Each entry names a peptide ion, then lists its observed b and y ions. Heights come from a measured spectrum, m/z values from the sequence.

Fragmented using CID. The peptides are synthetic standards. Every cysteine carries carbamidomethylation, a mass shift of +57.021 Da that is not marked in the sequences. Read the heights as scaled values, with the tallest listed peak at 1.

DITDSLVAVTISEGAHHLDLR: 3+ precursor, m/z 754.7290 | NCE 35
(229.118 0.15) [b2] (288.203 0.31) [y2] (327.190 0.01) [y5++] (330.166 0.13) [b3] (395.720 0.03) [y6++]
(403.230 0.03) [y3] (431.238 0.01) [y7++] (445.193 0.12) [b4] (459.749 0.06) [y8++] (516.314 0.06) [y4]
(524.270 0.10) [y9++] (532.225 0.18) [b5] (567.786 0.20) [y10++] (624.328 0.30) [y11++] (645.309 0.38) [b6]
(653.373 0.10) [y5] (724.386 1.00) [y13++] (744.377 0.31) [b7] (790.432 0.06) [y6] (805.407 0.03) [b16++]
(815.415 0.15) [b8] (861.469 0.07) [y7] (873.936 0.07) [b17++] (914.483 0.14) [b9] (918.490 0.09) [y8]
(930.479 0.02) [b18++] (987.992 0.29) [b19++] (1015.531 0.04) [b10] (1044.534 0.03) [b20++] (1047.533 0.05) [y9]
(1128.615 0.03) [b11] (1134.565 0.03) [y10] (1215.647 0.02) [b12] (1247.649 0.02) [y11] (1344.689 0.02) [b13]
(1348.697 0.02) [y12] (1472.748 0.01) [b15] (1609.807 0.01) [b16] (1746.866 0.01) [b17]

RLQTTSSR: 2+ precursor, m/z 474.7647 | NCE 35
(175.119 0.20) [y1] (250.153 0.03) [b4++] (262.151 0.12) [y2] (276.143 0.11) [y5++] (349.183 0.06) [y3]
(396.714 1.00) [y7++] (398.251 0.04) [b3] (450.231 0.11) [y4] (499.299 0.01) [b4] (600.346 0.25) [b5]
(679.337 0.16) [y6] (687.378 0.30) [b6] (774.410 0.22) [b7] (792.421 0.34) [y7]

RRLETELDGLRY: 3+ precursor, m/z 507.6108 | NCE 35
(157.108 0.03) [b2++] (182.081 0.13) [y1] (213.650 0.03) [b3++] (226.137 0.01) [y3++] (278.172 0.28) [b4++]
(312.161 0.03) [y5++] (313.210 0.03) [b2] (328.696 0.12) [b5++] (338.182 0.07) [y2] (368.703 0.03) [y6++]
(393.217 1.00) [b6++] (426.294 0.04) [b3] (433.224 0.03) [y7++] (449.759 0.37) [b7++] (451.266 0.05) [y3]
(483.748 0.12) [y8++] (507.272 0.01) [b8++] (508.288 0.03) [y4] (535.783 0.20) [b9++] (548.269 0.01) [y9++]
(555.336 0.02) [b4] (592.325 0.20) [b10++] (623.315 0.50) [y5] (656.384 0.03) [b5] (670.376 0.05) [b11++]
(682.862 0.02) [y11++] (736.399 0.24) [y6] (785.426 0.08) [b6] (865.441 0.03) [y7] (898.510 0.01) [b7]
(966.489 0.07) [y8] (1013.537 0.01) [b8] (1070.559 0.01) [b9] (1095.532 0.01) [y9] (1183.643 0.01) [b10]
(1208.616 0.01) [y10]

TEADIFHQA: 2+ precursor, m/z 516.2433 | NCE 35
(218.114 0.02) [y2] (231.098 0.45) [b2] (302.135 0.09) [b3] (308.166 0.01) [y5++] (355.172 0.14) [y3]
(365.680 0.01) [y6++] (401.198 0.02) [y7++] (407.690 0.03) [b7++] (417.162 0.14) [b4] (465.719 0.01) [y8++]
(471.719 0.51) [b8++] (502.241 0.50) [y4] (530.246 0.12) [b5] (615.325 0.16) [y5] (677.314 0.07) [b6]
(730.352 0.24) [y6] (801.389 1.00) [y7] (814.373 0.05) [b7] (930.432 0.01) [y8] (942.432 0.01) [b8]

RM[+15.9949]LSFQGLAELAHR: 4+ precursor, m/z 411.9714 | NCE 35
(128.410 0.01) [y3+++] (152.576 0.01) [b2++] (166.105 0.01) [y4+++] (175.119 0.01) [y1] (192.111 0.01) [y3++]
(209.118 0.01) [b3++] (209.119 0.01) [y5+++] (248.653 0.01) [y4++] (252.634 0.11) [b4++] (270.492 0.01) [y7+++]
(289.500 0.03) [y8+++] (304.144 0.03) [b2] (312.178 0.05) [y2] (313.174 0.02) [y5++] (326.168 0.11) [b5++]
(332.186 0.10) [y9+++] (348.693 0.10) [y6++] (381.209 0.22) [y10+++] (383.215 0.03) [y3] (390.197 0.23) [b6++]
(405.235 0.04) [y7++] (417.228 0.04) [b3] (418.708 0.02) [b7++] (433.746 1.00) [y8++] (447.914 0.01) [y12+++]
(475.250 0.05) [b8++] (490.922 0.03) [b13+++] (496.299 0.03) [y4] (497.775 0.35) [y9++] (504.260 0.12) [b4]
(510.768 0.22) [b9++] (571.309 0.23) [y10++] (575.290 0.01) [b10++] (625.342 0.01) [y5] (651.328 0.06) [b5]
(667.350 0.01) [b12++] (696.379 0.01) [y6] (779.387 0.01) [b6] (809.463 0.01) [y7] (836.408 0.01) [b7]

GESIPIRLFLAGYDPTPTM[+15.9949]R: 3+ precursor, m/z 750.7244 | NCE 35
(212.105 0.01) [y3++] (260.631 0.02) [y4++] (274.103 0.02) [b3] (311.155 0.01) [y5++] (322.154 0.01) [y2]
(359.681 0.32) [y6++] (377.216 0.01) [b7++] (387.187 0.05) [b4] (417.195 0.06) [y7++] (423.202 0.01) [y3]
(484.240 0.01) [b5] (498.726 0.04) [y8++] (507.293 0.04) [b9++] (520.255 0.34) [y4] (527.237 0.07) [y9++]
(562.756 0.11) [y10++] (563.835 0.04) [b10++] (597.324 0.01) [b6] (599.353 0.21) [b11++] (619.298 0.12) [y11++]
(621.302 0.06) [y5] (627.864 0.11) [b12++] (692.832 0.04) [y12++] (709.396 0.42) [b13++] (718.355 1.00) [y6]
(753.425 0.01) [b7] (766.909 0.32) [b14++] (815.435 0.07) [b15++] (833.382 0.43) [y7] (866.509 0.35) [b8]
(914.486 0.01) [b17++] (932.493 0.71) [y16++] (965.009 0.02) [b18++] (989.035 0.01) [y17++] (996.445 0.09) [y8]
(1013.578 0.09) [b9] (1053.467 0.22) [y9] (1124.504 0.06) [y10] (1126.662 0.14) [b10] (1197.699 0.14) [b11]
(1237.588 0.01) [y11] (1254.720 0.06) [b12] (1384.657 0.01) [y12] (1417.784 0.04) [b13] (1497.741 0.01) [y13]
(1532.811 0.09) [b14] (1730.911 0.01) [b16]

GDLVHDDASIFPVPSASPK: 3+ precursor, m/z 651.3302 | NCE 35
(244.166 0.01) [y2] (245.137 0.01) [y5++] (286.140 0.01) [b3] (293.663 0.02) [y6++] (319.151 0.01) [b6++]
(331.198 0.01) [y3] (343.198 0.01) [y7++] (385.208 0.01) [b4] (391.724 0.27) [y8++] (402.235 0.01) [y4]
(412.183 0.01) [b8++] (455.699 0.01) [b9++] (465.258 0.50) [y9++] (489.267 0.03) [y5] (512.241 0.11) [b10++]
(521.800 0.02) [y10++] (522.267 0.01) [b5] (565.316 0.01) [y11++] (585.775 0.30) [b11++] (586.320 0.59) [y6]
(634.301 0.09) [b12++] (658.348 0.01) [y13++] (683.836 0.08) [b13++] (685.388 0.06) [y7] (732.362 0.01) [b14++]
(752.321 0.01) [b7] (782.441 1.00) [y8] (784.391 0.09) [y15++] (811.396 0.02) [b16++] (823.358 0.02) [b8]
(833.925 0.01) [y16++] (854.912 0.02) [b17++] (890.467 0.01) [y17++] (903.439 0.01) [b18++] (910.390 0.05) [b9]
(929.509 0.17) [y9] (1023.474 0.23) [b10] (1042.593 0.01) [y10] (1129.625 0.01) [y11] (1170.543 0.12) [b11]
(1366.664 0.01) [b13]